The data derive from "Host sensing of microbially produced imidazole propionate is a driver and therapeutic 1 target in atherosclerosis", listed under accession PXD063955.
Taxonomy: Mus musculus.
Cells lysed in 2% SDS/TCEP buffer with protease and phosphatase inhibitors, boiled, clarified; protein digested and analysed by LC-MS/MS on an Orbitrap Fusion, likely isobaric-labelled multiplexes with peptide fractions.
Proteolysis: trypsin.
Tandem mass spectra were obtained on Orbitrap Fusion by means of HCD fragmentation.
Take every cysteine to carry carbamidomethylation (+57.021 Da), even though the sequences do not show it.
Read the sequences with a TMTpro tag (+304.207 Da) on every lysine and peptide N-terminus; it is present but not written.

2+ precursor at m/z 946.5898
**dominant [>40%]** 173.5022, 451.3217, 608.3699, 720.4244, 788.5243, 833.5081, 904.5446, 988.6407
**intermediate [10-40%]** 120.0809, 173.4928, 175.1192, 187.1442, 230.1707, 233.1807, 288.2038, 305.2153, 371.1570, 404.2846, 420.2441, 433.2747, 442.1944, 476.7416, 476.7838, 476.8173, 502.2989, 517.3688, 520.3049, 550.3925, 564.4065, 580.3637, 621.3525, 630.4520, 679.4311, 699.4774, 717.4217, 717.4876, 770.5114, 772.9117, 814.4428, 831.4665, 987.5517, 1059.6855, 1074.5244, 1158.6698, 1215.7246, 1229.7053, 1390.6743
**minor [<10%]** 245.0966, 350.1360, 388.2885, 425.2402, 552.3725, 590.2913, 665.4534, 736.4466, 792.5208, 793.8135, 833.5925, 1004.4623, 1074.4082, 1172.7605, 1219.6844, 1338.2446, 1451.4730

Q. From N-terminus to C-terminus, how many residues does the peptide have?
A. Residues: 12.

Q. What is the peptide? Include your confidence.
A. {"QSTVLAPVIDLK": "99%"}

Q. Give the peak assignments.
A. {"451.3217": "y1", "564.4065": "y2", "679.4311": "y3", "792.5208": "y4", "988.6407": "y6", "1059.6855": "y7", "1172.7605": "y8", "433.2747": "b1", "520.3049": "b2", "621.3525": "b3", "720.4244": "b4", "833.5081": "b5", "904.5446": "b6", "502.2989": "b2-H2O", "425.2402": "internal PVID", "305.2153": "tag ion"}

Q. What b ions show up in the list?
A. b1, b2, b3, b4, b5 and b6.

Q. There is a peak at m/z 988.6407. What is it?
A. Peak at m/z 988.6407, assigned y6: the last 6 residues (PVIDLK), charge 1+.

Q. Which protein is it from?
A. Splicing factor 45 (Rbm17, Q8JZX4), residues 47 to 58.

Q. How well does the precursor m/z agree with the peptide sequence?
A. Theoretical m/z = 946.5892, thus error = +0.6 ppm.